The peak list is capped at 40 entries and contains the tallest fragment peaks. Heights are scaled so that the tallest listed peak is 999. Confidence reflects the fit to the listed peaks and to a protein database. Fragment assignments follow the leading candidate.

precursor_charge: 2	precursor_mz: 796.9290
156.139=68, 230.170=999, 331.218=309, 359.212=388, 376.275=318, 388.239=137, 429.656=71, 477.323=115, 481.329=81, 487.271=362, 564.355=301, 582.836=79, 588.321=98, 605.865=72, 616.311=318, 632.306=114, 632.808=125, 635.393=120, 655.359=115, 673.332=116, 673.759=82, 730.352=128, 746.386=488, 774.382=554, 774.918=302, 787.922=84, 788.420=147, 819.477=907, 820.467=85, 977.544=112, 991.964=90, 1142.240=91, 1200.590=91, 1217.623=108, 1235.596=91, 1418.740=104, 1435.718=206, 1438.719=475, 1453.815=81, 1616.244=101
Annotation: cleaved tag at 230.17; y6 at 819.48; b5 at 774.38; a5 at 746.39; b1 at 359.21; b2 at 487.27; b3 at 616.31; y1 at 376.28; a1 at 331.22; y3 at 564.36; parent-NH3^2+ at 788.42; y4 at 635.39; b4 at 673.33; y2 at 477.32; y8 at 977.54; y10-NH3 at 1217.62; a3 at 588.32; parent-H2O^2+ at 787.92
Candidate: [TMT6plex]-EQEGTPSASTK[TMT6plex]
Match confidence: 0.99
Elemental formula: C61[13C]8H115N15[15N]2O25; Calculated mass: 1591.8459 Da; Precursor mass error: -1.5 ppm; Backbone bonds with an ion: 9 of 10; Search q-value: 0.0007; Protein's organism: Homo sapiens; Precursor neutral mass: 1591.843 Da

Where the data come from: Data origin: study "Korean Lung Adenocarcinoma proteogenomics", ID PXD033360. The specimen is from Homo sapiens. Experimental condition: material: lung tissue; clinical group: never-smoker lung adenocarcinoma without EGFR or ALK alteration; extract: tryptic peptides, high-pH reversed-phase fraction, global proteome; fraction: 16. The peptides come from proteins digested with trypsin. Instrument and fragmentation method: Q Exactive, HCD.